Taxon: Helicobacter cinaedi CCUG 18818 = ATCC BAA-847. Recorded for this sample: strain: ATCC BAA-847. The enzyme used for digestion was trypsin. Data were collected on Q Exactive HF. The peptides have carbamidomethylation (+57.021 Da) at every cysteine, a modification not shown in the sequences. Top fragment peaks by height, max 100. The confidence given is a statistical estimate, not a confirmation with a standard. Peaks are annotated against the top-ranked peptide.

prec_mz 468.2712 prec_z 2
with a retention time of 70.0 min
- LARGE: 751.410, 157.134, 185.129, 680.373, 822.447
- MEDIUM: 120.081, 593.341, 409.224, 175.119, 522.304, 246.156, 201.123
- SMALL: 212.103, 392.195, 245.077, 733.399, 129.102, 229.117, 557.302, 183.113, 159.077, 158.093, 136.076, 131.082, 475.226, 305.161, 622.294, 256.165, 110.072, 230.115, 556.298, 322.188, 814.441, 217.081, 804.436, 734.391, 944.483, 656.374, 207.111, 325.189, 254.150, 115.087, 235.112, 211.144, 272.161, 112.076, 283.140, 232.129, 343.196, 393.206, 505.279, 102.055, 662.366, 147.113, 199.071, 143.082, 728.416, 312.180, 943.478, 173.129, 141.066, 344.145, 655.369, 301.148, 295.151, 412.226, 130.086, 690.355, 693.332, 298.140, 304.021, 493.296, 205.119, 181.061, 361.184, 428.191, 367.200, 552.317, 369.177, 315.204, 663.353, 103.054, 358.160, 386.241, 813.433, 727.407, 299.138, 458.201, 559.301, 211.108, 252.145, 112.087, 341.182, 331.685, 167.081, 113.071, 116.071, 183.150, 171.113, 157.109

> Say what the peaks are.
- 175.119: y1
- 322.188: y2
- 409.224: y3
- 522.304: y4
- 593.341: y5
- 680.373: y6
- 751.410: y7
- 822.447: y8
- 185.129: b2
- 256.165: b3
- 343.196: b4
- 157.109: y1-H2O
- 158.093: y1-NH3
- 305.161: y2-NH3
- 392.195: y3-NH3
- 505.279: y4-NH3
- 662.366: y6-H2O
- 663.353: y6-NH3
- 331.685: y6-H2O^2
- 733.399: y7-H2O
- 734.391: y7-NH3
- 367.200: y7-H2O^2
- 804.436: y8-H2O
- 325.189: b4-H2O
- 157.134: a2
- 315.204: a4
- 115.087: int. AA-CO
- 131.082: int. AS-CO
- 141.066: int. AS-H2O
- 143.082: int. AA
- 159.077: int. AS
- 173.129: int. LS-CO
- 183.113: int. LS-H2O
- 201.123: int. LS
- 212.103: int. AAS-H2O
- 230.115: int. AAS
- 254.150: int. SAL-H2O
- 272.161: int. SAL
- 301.148: int. AASA
- 112.087: Imm-R-NH3
- 120.081: Imm-F

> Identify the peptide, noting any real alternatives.
LAASALSFR
Probability correct: 0.99
Other candidates: nothing close
Probably co-isolated: LDEVESAVFPHR (3+, m/z 466.91): b2 229.117, y2 312.180, b3 358.160, y4 556.298, y5 655.369, y7 813.433